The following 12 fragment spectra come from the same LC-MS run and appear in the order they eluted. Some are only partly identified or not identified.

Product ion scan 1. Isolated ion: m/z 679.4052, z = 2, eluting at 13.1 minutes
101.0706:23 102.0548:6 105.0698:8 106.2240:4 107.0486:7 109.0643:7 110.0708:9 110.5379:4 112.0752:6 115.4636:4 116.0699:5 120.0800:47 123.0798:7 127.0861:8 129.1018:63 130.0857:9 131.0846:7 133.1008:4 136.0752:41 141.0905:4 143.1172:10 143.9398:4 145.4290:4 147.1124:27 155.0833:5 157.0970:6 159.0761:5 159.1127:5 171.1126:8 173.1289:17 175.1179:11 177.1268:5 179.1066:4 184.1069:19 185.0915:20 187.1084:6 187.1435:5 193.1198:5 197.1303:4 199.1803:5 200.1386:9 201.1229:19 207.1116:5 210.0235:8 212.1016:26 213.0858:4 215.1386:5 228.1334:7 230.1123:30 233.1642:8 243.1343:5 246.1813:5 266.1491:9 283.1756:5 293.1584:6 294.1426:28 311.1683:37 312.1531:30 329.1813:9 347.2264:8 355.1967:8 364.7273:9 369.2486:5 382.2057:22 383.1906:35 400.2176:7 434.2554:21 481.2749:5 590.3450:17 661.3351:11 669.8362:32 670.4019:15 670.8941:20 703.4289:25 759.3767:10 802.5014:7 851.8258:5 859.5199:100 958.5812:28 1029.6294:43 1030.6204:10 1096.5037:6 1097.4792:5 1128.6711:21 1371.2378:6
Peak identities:
| m/z | ion |
|---|---|
| 147.11 | y1 |
| 246.18 | y2 |
| 347.23 | y3 |
| 434.26 | y4 |
| 590.35 | y5 |
| 703.43 | y6 |
| 802.50 | y7 |
| 859.52 | y8 |
| 958.58 | y9 |
| 1029.63 | y10 |
| 1128.67 | y11 |
| 230.11 | b2 |
| 329.18 | b3 |
| 400.22 | b4 |
| 129.10 | y1-H2O |
| 130.09 | y1-NH3 |
| 212.10 | b2-H2O |
| 213.09 | b2-NH3 |
| 311.17 | b3-H2O |
| 312.15 | b3-NH3 |
| 382.21 | b4-H2O |
| 383.19 | b4-NH3 |
| 481.27 | b5-H2O |
| 101.07 | a1 |
| 670.40 | precursor-H2O(2+) |
| 670.89 | precursor-NH3(2+) |
| 143.12 | internal-VA-CO |
| 157.10 | internal-VG |
| 171.11 | internal-VA |
| 173.13 | internal-TV-CO |
| 201.12 | internal-TV |
| 228.13 | internal-AVG |
| 369.25 | internal-VIK[Formyl] |
Interpretation: QTVAVGVIK[Formyl]STVK
Estimated confidence: highly likely, 85%
Runners-up: anything else, less likely, 15%
Protein: Elongation factor 1-alpha (eef1a1, P0CT31); Precursor neutral mass: 1356.796 Da; Residues the ladder does not order: Q1-T2

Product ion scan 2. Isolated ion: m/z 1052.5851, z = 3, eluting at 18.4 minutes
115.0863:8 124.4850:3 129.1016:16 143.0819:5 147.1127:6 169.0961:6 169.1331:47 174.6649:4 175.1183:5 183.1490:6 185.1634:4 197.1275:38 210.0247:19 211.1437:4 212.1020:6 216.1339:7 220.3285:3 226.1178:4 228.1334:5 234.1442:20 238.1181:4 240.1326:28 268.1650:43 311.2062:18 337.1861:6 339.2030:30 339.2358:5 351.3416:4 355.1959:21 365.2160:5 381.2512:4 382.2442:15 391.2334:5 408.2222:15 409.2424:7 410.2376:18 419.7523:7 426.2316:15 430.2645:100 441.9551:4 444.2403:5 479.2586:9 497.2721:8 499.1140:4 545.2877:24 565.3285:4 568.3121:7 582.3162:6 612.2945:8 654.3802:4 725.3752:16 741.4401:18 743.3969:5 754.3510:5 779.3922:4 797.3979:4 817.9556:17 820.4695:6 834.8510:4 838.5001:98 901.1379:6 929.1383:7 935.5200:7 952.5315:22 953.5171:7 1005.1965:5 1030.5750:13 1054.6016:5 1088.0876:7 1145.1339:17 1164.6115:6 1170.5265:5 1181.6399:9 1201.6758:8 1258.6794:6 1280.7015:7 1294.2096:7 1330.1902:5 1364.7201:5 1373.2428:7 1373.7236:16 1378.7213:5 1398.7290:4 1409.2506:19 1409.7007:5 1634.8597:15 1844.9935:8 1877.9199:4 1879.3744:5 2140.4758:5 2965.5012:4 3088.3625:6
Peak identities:
| m/z | ion |
|---|---|
| 147.11 | y1 |
| 234.14 | y2 |
| 430.26 | y4 |
| 741.44 | y7 |
| 838.50 | y8 |
| 419.75 | y8(2+) |
| 952.53 | y9 |
| 1181.64 | y11 |
| 1280.70 | y12 |
| 817.96 | y16(2+) |
| 1030.58 | y20(2+) |
| 1088.09 | y21(2+) |
| 1258.68 | y24(2+) |
| 1294.21 | y25(2+) |
| 1373.24 | y27(2+) |
| 143.08 | b2 |
| 240.13 | b3 |
| 339.20 | b4 |
| 410.24 | b5 |
| 497.27 | b6 |
| 568.31 | b7 |
| 129.10 | y1-H2O |
| 216.13 | y2-H2O |
| 935.52 | y9-NH3 |
| 582.32 | y11-H2O(2+) |
| 1364.72 | y27-NH3(2+) |
| 479.26 | b6-H2O |
| 1164.61 | b13-H2O |
| 115.09 | a2 |
| 311.21 | a4 |
| 382.24 | a5 |
| 169.10 | internal-AP |
| 169.13 | internal-PV-CO |
| 183.15 | internal-PI-CO |
| 197.13 | internal-PV |
| 211.14 | internal-PI |
| 212.10 | internal-NP |
| 228.13 | internal-VQ |
| 268.17 | internal-APV |
| 339.24 | internal-KPI |
| 355.20 | internal-PVAS |
| 409.24 | internal-PPTI |
| 426.23 | internal-PVASA |
| 444.24 | internal-IDSK |
| 565.33 | internal-PIPSGL |
Interpretation: AAPVASAADIIDSKPIPSGLVQTNPPTIPVSK via the M+1 peak
Estimated confidence: almost certain, 99%
Runners-up: n/a
Protein: Methionine aminopeptidase 2 (metap2, Q55C21); Precursor neutral mass: 3154.733 Da (M+1 peak); Residues the ladder does not order: D9-I11, S13-I16, P17-L20, Q22-T23, P26-I28, P29-V30

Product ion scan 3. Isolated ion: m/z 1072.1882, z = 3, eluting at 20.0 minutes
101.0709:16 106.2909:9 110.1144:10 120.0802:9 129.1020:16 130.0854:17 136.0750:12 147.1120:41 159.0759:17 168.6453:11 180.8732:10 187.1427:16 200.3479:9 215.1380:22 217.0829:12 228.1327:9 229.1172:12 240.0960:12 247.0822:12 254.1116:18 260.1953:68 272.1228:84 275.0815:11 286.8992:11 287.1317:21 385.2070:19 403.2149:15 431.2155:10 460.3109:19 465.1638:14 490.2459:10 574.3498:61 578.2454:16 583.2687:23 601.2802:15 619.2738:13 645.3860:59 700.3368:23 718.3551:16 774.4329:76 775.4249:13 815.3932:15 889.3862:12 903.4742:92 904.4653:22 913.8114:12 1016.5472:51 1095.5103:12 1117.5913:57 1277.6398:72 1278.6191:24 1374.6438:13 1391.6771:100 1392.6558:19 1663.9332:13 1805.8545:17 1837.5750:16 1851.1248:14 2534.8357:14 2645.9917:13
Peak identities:
| m/z | ion |
|---|---|
| 147.11 | y1 |
| 260.20 | y2 |
| 187.14 | y3(2+) |
| 460.31 | y4 |
| 574.35 | y5 |
| 645.39 | y6 |
| 774.43 | y7 |
| 903.47 | y8 |
| 1016.55 | y9 |
| 1117.59 | y10 |
| 1277.64 | y11 |
| 1391.68 | y12 |
| 1805.85 | y16 |
| 403.21 | b4 |
| 490.25 | b5 |
| 718.36 | b7 |
| 129.10 | y1-H2O |
| 130.09 | y1-NH3 |
| 1374.64 | y12-NH3 |
| 815.39 | y14-H2O(2+) |
| 272.12 | b3-H2O |
| 385.21 | b4-H2O |
| 601.28 | b6-H2O |
| 700.34 | b7-H2O |
| 159.08 | internal-TG |
| 215.14 | internal-TL |
| 229.12 | internal-EV |
| 287.13 | internal-TGQ |
| 465.16 | internal-M[Oxidation]TTD |
| 101.07 | imm. Q |
Interpretation: STTLSEVM[Oxidation]TTDLITGQQNC[Carbamidomethyl]TLEEANSILK via the M+1 peak
Estimated confidence: almost certain, 99%
Runners-up: n/a
Protein: Inosine-5'-monophosphate dehydrogenase (impdh, Q54QQ0); Precursor neutral mass: 3213.543 Da (M+1 peak); Residues the ladder does not order: S1-L4, E6-V7, M8-I13, T14-Q17

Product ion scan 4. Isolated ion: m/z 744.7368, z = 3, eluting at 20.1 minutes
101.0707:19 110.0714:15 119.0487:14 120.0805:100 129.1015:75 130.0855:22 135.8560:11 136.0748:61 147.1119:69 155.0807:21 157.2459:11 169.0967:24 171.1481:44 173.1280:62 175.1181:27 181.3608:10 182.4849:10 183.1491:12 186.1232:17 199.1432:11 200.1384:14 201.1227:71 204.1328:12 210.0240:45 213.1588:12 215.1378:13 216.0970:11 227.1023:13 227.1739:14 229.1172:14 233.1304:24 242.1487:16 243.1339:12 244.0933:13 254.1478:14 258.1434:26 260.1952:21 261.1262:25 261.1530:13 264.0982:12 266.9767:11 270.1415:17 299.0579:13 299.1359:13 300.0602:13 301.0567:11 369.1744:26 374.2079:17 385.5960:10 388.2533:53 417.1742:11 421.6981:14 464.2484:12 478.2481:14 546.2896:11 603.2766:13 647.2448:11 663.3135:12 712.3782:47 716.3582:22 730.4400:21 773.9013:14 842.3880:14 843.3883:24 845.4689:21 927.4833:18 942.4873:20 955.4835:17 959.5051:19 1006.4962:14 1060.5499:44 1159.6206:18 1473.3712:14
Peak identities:
| m/z | ion |
|---|---|
| 147.11 | y1 |
| 388.25 | y3 |
| 730.44 | y7 |
| 845.47 | y8 |
| 959.51 | y9 |
| 1060.55 | y10 |
| 1159.62 | y11 |
| 261.13 | b2 |
| 374.21 | b3 |
| 603.28 | b5 |
| 716.36 | b6 |
| 129.10 | y1-H2O |
| 130.09 | y1-NH3 |
| 258.14 | y2-NH3 |
| 942.49 | y9-NH3 |
| 843.39 | b8-NH3 |
| 955.48 | b9-H2O |
| 233.13 | a2 |
| 244.09 | internal-DGA |
| 101.07 | imm. Q |
Interpretation: M[Oxidation]LIDNIGSIVVTNDGATILQK via the M+1 peak
Estimated confidence: almost certain, 99%
Runners-up: n/a
Protein: T-complex protein 1 subunit alpha (tcp1, Q55BM4); Precursor neutral mass: 2231.189 Da (M+1 peak); Residues the ladder does not order: M1-L2, D4-N5, G7-V10, G15-I18, L19-Q20

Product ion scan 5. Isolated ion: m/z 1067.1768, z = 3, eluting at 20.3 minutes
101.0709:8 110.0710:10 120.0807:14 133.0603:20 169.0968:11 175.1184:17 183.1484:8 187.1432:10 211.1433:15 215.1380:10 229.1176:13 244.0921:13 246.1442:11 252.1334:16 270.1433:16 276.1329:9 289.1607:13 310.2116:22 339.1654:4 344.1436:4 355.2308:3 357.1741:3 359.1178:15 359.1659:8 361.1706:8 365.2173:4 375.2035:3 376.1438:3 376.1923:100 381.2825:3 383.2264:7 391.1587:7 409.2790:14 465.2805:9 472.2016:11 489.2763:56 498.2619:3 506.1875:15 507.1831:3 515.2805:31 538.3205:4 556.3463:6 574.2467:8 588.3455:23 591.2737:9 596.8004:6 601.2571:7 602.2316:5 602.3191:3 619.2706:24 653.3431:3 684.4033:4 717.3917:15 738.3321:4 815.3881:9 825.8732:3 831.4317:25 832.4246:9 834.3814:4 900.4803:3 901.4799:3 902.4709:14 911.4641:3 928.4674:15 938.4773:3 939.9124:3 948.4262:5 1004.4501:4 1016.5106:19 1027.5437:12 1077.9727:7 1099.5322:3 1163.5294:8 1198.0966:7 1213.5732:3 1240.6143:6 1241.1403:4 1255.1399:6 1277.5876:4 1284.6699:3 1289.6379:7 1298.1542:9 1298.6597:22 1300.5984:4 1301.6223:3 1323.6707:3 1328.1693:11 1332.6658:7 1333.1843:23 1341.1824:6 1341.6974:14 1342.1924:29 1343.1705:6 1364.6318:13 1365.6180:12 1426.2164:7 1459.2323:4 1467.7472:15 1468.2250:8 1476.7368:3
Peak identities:
| m/z | ion |
|---|---|
| 175.12 | y1 |
| 289.16 | y2 |
| 376.19 | y3 |
| 489.28 | y4 |
| 588.35 | y5 |
| 717.39 | y6 |
| 831.43 | y7 |
| 902.47 | y8 |
| 1016.51 | y9 |
| 1277.59 | y11 |
| 1364.63 | y12 |
| 825.87 | y15(2+) |
| 948.43 | y18(2+) |
| 229.12 | b2 |
| 344.14 | b3 |
| 472.20 | b4 |
| 619.27 | b5 |
| 928.47 | b8 |
| 1027.54 | b9 |
| 359.17 | y3-NH3 |
| 738.33 | y13-NH3(2+) |
| 939.91 | y18-NH3(2+) |
| 601.26 | b5-H2O |
| 1284.67 | b11-H2O |
| 591.27 | a5 |
| 900.48 | a8 |
| 183.15 | internal-PL-CO |
| 211.14 | internal-PL |
| 244.09 | internal-DQ |
| 276.13 | internal-QF |
| 310.21 | internal-PLV |
| 359.12 | internal-DDQ |
| 375.20 | internal-VFQ |
| 391.16 | internal-DQF |
| 409.28 | internal-PLVV |
| 506.19 | internal-DDQF |
| 556.35 | internal-PLVVF |
| 684.40 | internal-PLVVFQ |
| 101.07 | imm. Q |
| 120.08 | imm. F |
| 901.48 | a8 iso1 |
Interpretation: LDDQFPLVVFQTGSGTQSNM[Oxidation]NANEVISNR via the M+2 peak
Estimated confidence: highly likely, 95%
Runners-up: n/a
Protein: Fumarate hydratase, mitochondrial (fumH, Q54VA2); Precursor neutral mass: 3198.509 Da (M+2 peak); Residues the ladder does not order: L1-D2, P6-V8, F10-Q11, T12-S14, G15-Q17, N19-M20

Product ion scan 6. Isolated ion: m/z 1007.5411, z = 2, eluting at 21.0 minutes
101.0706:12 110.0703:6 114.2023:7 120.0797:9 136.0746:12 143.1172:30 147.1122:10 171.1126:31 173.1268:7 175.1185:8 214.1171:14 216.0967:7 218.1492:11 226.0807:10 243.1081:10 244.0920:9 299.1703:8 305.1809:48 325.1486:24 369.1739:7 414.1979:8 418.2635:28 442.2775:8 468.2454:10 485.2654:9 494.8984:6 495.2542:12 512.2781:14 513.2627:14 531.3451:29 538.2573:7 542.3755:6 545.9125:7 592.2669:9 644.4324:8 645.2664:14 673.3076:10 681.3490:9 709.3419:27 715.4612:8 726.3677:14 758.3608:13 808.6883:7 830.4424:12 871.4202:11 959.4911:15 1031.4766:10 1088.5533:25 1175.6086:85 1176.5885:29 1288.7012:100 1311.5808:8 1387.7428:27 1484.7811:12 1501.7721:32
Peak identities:
| m/z | ion |
|---|---|
| 147.11 | y1 |
| 218.15 | y2 |
| 305.18 | y3 |
| 418.26 | y4 |
| 531.35 | y5 |
| 644.43 | y6 |
| 715.46 | y7 |
| 1175.61 | y11 |
| 1288.70 | y12 |
| 1387.74 | y13 |
| 171.11 | b2 |
| 299.17 | b3 |
| 414.20 | b4 |
| 513.26 | b5 |
| 726.37 | b7 |
| 1484.78 | y14-NH3 |
| 495.25 | b5-H2O |
| 709.34 | b7-NH3 |
| 143.12 | a2 |
| 214.12 | internal-VN |
| 216.10 | internal-QN[Deamidated]-CO |
| 244.09 | internal-QN[Deamidated] |
| 101.07 | imm. Q |
Interpretation: GIQN[Deamidated]VNVLSEDEALLLSAK
Estimated confidence: highly likely, 90%
Runners-up: GIQ[Deamidated]NVNVLSEDEALLLSAK, less likely, 5%
Protein: Major vault protein beta (mvpB, P54659); Precursor neutral mass: 2013.068 Da; Residues the ladder does not order: G1-I2, S9-E12

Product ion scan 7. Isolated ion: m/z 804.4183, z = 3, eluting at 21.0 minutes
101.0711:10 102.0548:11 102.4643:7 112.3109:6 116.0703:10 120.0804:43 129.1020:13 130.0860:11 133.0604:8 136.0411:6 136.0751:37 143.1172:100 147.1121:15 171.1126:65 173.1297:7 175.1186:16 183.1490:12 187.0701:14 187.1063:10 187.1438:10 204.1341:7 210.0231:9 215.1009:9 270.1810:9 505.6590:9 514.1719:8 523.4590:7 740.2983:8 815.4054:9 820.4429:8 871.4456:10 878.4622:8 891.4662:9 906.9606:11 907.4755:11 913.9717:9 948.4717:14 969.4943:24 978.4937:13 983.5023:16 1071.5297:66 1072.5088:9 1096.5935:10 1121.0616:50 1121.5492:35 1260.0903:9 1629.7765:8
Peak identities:
| m/z | ion |
|---|---|
| 175.12 | y1 |
| 820.44 | y6 |
| 983.50 | y7 |
| 1096.59 | y8 |
| 878.46 | y14(2+) |
| 913.97 | y15(2+) |
| 978.49 | y16(2+) |
| 1071.53 | y18(2+) |
| 1121.06 | y19(2+) |
| 171.11 | b2 |
| 270.18 | b3 |
| 1072.51 | b11 |
| 969.49 | y16-H2O(2+) |
| 143.12 | a2 |
| 187.07 | internal-GE |
| 102.05 | imm. E |
| 120.08 | imm. F |
| 136.08 | imm. Y |
Interpretation: AVVGEEALSSEDKLYLEFLE[Methyl]R
Estimated confidence: about even, 45%
Runners-up: AVVGEEALSSEDKLYLE[Methyl]FLER, about even, 40%; anything else, less likely, 15%
Protein: V-type proton ATPase subunit B (vatB, Q76NU1); Precursor neutral mass: 2410.233 Da

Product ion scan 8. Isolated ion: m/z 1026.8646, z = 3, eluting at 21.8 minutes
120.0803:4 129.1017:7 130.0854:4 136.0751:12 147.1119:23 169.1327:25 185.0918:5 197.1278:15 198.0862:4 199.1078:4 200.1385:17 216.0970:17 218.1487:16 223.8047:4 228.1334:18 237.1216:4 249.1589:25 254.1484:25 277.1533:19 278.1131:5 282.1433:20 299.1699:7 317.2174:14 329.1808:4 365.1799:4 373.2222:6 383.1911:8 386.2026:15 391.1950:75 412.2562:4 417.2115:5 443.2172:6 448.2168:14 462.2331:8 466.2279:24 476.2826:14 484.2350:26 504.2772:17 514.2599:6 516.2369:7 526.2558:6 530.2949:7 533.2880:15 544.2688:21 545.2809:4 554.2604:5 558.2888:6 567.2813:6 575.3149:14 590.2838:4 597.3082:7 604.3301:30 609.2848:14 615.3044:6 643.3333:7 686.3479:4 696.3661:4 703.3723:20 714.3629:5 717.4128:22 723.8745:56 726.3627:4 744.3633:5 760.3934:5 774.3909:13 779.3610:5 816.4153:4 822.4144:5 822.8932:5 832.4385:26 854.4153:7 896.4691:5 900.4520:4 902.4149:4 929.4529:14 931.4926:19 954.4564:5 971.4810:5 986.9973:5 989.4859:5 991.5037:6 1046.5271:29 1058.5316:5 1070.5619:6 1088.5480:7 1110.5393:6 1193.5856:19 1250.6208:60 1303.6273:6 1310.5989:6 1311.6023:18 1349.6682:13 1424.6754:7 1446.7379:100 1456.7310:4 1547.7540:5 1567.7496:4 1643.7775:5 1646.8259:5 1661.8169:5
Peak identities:
| m/z | ion |
|---|---|
| 147.11 | y1 |
| 218.15 | y2 |
| 317.22 | y3 |
| 533.29 | y5 |
| 604.33 | y6 |
| 717.41 | y7 |
| 832.44 | y8 |
| 931.49 | y9 |
| 1046.53 | y10 |
| 1193.59 | y11 |
| 597.31 | y11(2+) |
| 1250.62 | y12 |
| 1349.67 | y13 |
| 1446.74 | y14 |
| 723.87 | y14(2+) |
| 774.39 | y15(2+) |
| 1661.82 | y16 |
| 277.15 | b2 |
| 391.20 | b3 |
| 504.28 | b4 |
| 575.31 | b5 |
| 703.37 | b6 |
| 760.39 | b7 |
| 989.49 | b10 |
| 1088.55 | b11 |
| 129.10 | y1-H2O |
| 130.09 | y1-NH3 |
| 200.14 | y2-H2O |
| 822.41 | y16-H2O(2+) |
| 822.89 | y16-NH3(2+) |
| 987.00 | y20-NH3(2+) |
| 558.29 | b5-NH3 |
| 686.35 | b6-NH3 |
| 900.45 | b9-H2O |
| 971.48 | b10-H2O |
| 1070.56 | b11-H2O |
| 249.16 | a2 |
| 476.28 | a4 |
| 169.13 | internal-PV-CO |
| 197.13 | internal-PV |
| 198.09 | internal-NT-H2O |
| 199.11 | internal-TP |
| 216.10 | internal-NT |
| 228.13 | internal-NL |
| 254.15 | internal-PVG |
| 278.11 | internal-YN |
| 299.17 | internal-NLA |
| 329.18 | internal-LNT |
| 386.20 | internal-TGLN |
| 462.23 | internal-YNLA |
| 120.08 | imm. F |
| 136.08 | imm. Y |
Interpretation: LYNLAQGGTAVGTGLNTPVGFDVDIASEVAK via the M+1 peak
Estimated confidence: almost certain, 99%
Runners-up: n/a
Protein: Fumarate hydratase, mitochondrial (fumH, Q54VA2); Precursor neutral mass: 3077.572 Da (M+1 peak); Residues the ladder does not order: L1-Y2, G8-A10, G12-L15, S27-E28

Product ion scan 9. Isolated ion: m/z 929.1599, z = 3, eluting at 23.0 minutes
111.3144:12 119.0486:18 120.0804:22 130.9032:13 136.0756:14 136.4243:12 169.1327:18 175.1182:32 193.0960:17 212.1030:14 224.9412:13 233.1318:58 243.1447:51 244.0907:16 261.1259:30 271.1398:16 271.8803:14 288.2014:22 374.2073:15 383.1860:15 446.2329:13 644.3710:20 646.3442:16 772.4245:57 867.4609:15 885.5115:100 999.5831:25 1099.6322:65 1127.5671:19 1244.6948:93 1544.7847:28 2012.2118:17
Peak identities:
| m/z | ion |
|---|---|
| 175.12 | y1 |
| 288.20 | y2 |
| 644.37 | y5 |
| 772.42 | y6 |
| 885.51 | y7 |
| 1099.63 | y9 |
| 261.13 | b2 |
| 374.21 | b3 |
| 1127.57 | b10 |
| 233.13 | a2 |
| 212.10 | internal-PN |
| 244.09 | internal-NE |
Interpretation: M[Oxidation]IISPNNEVLISNDGATILQNLELR via the M+2 peak
Estimated confidence: more likely than not, 75%
Runners-up: M[Oxidation]IISPNNEVLISN[Deamidated]DGATILQNLELR via the M+1 peak, less likely, 10%
Protein: T-complex protein 1 subunit delta (cct4, Q54CL2); Precursor neutral mass: 2784.458 Da (M+2 peak)

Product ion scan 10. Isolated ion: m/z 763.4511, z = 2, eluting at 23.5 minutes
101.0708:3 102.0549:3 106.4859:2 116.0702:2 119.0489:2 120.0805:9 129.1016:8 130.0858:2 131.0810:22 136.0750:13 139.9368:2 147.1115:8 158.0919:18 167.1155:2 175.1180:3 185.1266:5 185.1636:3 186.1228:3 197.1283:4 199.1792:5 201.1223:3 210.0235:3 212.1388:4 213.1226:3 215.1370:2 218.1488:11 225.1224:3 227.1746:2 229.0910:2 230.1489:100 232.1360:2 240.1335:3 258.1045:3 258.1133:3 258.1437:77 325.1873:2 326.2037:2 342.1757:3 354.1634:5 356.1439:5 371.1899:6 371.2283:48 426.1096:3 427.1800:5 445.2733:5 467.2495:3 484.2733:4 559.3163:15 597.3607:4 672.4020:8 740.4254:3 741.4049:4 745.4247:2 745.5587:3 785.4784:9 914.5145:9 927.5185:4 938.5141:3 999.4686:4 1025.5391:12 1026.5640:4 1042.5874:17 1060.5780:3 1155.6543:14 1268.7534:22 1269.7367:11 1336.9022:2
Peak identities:
| m/z | ion |
|---|---|
| 147.11 | y1 |
| 218.15 | y2 |
| 445.27 | y4 |
| 559.32 | y5 |
| 672.40 | y6 |
| 785.48 | y7 |
| 914.51 | y8 |
| 1042.59 | y9 |
| 1155.65 | y10 |
| 1268.75 | y11 |
| 258.14 | b2 |
| 371.23 | b3 |
| 741.40 | b6 |
| 129.10 | y1-H2O |
| 130.09 | y1-NH3 |
| 201.12 | y2-NH3 |
| 1025.54 | y9-NH3 |
| 240.13 | b2-H2O |
| 131.08 | a1 |
| 230.15 | a2 |
| 185.13 | internal-IA |
| 199.18 | internal-LI-CO |
| 227.17 | internal-LI |
| 229.09 | internal-NN |
| 258.10 | internal-QE |
| 342.18 | internal-INN |
| 371.19 | internal-IQE |
| 484.27 | internal-LIQE |
| 101.07 | imm. Q |
| 102.05 | imm. E |
Interpretation: [Carbamidomethyl]-TVLIQELINNIAK
Estimated confidence: more likely than not, 65%
Runners-up: anything else, less likely, 35%
Precursor neutral mass: 1524.888 Da

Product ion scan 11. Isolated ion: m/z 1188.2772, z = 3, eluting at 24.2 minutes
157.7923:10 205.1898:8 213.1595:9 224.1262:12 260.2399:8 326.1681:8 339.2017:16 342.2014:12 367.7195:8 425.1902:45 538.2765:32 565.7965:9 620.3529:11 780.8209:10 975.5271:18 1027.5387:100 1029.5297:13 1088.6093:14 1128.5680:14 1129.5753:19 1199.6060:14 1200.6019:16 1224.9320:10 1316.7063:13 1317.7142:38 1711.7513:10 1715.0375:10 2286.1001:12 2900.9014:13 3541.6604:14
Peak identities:
| m/z | ion |
|---|---|
| 620.35 | y5 |
| 1027.54 | y8 |
| 1128.57 | y9 |
| 1199.61 | y10 |
| 425.19 | b3 |
| 538.28 | b4 |
| 975.53 | b9 |
| 1088.61 | b10 |
| 1316.71 | b12 |
| 213.16 | internal-IV |
| 326.17 | internal-VEP |
| 339.20 | internal-PIQ |
| 342.20 | internal-IVE |
| 1129.58 | y9 iso1 |
| 1200.60 | y10 iso1 |
| 1317.71 | b12 iso1 |
Interpretation: TWHIPVAGIIVEPIQAEGGDNYATPYFFQGLR via the M+3 peak
Estimated confidence: highly likely, 90%
Runners-up: n/a
Protein: 4-aminobutyrate aminotransferase (gabT, Q55FI1); Precursor neutral mass: 3561.810 Da (M+3 peak); Residues the ladder does not order: T1-H3, P5-I9, V11-E12, P13-Y22, P25-F27, F28-R32

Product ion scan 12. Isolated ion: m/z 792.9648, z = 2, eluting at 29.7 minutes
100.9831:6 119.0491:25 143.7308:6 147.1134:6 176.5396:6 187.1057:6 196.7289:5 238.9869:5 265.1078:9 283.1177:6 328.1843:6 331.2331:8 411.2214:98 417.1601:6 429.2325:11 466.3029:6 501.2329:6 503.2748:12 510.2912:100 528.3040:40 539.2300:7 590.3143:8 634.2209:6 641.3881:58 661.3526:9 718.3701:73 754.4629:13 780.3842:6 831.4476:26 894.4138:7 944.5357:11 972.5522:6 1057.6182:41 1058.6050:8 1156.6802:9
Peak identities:
| m/z | ion |
|---|---|
| 147.11 | y1 |
| 331.23 | y3 |
| 503.27 | y5 |
| 590.31 | y6 |
| 661.35 | y7 |
| 718.37 | y8 |
| 831.45 | y9 |
| 944.54 | y10 |
| 1057.62 | y11 |
| 1156.68 | y12 |
| 328.18 | b3 |
| 429.23 | b4 |
| 528.30 | b5 |
| 641.39 | b6 |
| 754.46 | b7 |
| 411.22 | b4-H2O |
| 510.29 | b5-H2O |
| 187.11 | a2 |
Interpretation: [Formyl]-SVLTVIILGASGDLAK
Estimated confidence: highly likely, 85%
Runners-up: anything else, less likely, 15%
Protein: Glucose-6-phosphate 1-dehydrogenase (g6pd-1, Q557D2); Precursor neutral mass: 1583.915 Da; Residues the ladder does not order: S1-L3, G12-D13, L14-A15

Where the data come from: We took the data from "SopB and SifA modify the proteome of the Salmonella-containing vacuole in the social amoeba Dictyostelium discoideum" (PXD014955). The study covers Dictyostelium discoideum and Salmonella enterica subsp. enterica serovar Typhimurium str. 14028S. Conditions of this sample: fraction: gel slice 5. Proteolysis was carried out with trypsin. The spectra come from Q Exactive, and fragmentation was by HCD.